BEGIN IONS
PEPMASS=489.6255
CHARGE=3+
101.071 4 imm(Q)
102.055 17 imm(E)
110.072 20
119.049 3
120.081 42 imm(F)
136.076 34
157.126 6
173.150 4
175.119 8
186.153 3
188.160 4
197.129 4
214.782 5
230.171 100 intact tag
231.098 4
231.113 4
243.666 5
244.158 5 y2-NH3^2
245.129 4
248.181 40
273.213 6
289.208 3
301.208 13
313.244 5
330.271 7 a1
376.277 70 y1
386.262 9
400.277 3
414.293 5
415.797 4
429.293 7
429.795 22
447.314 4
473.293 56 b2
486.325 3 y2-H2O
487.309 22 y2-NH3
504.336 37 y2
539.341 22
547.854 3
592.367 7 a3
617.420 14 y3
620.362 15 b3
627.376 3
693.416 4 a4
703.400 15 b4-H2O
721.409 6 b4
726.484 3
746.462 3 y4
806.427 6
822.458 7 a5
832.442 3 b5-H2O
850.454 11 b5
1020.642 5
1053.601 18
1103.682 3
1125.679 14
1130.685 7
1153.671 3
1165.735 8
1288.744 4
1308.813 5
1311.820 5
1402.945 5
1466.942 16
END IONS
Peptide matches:
#1 K[+229.1629]DFTELQK[+229.1629]: 0.90
Modified residues: a TMT 6/10/11-plex tag on K1 and a TMT 6/10/11-plex tag on K8
Formula: C61[13C]8H113N13[15N]2O19
Mass error: +0.0 ppm
Explained intensity: 56%
Backbone bonds with an ion: 6 of 7
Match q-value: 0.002
Stretches of unproven order: K1-D2

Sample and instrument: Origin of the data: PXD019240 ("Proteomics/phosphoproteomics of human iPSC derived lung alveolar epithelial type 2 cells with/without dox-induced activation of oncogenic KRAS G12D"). Material from Homo sapiens was analysed. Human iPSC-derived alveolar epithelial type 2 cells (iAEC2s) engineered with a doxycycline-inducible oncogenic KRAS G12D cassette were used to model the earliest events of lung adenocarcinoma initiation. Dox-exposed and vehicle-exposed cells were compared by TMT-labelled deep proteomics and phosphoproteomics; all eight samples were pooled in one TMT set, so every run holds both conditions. Conditions of this sample: strain: iPSC line with NKX2-1 GFP and SFTPC tdTomato reporters; material: iPSC-derived alveolar epithelial type 2 cells; genotype: doxycycline-inducible KRAS G12D in AAVS1; extract: whole proteome; tmt mix: doxycycline vs vehicle. The protease here was trypsin. The instrument was Q Exactive HF-X. Fragment m/z values are singly charged equivalents where a charge could be assigned, and as recorded otherwise.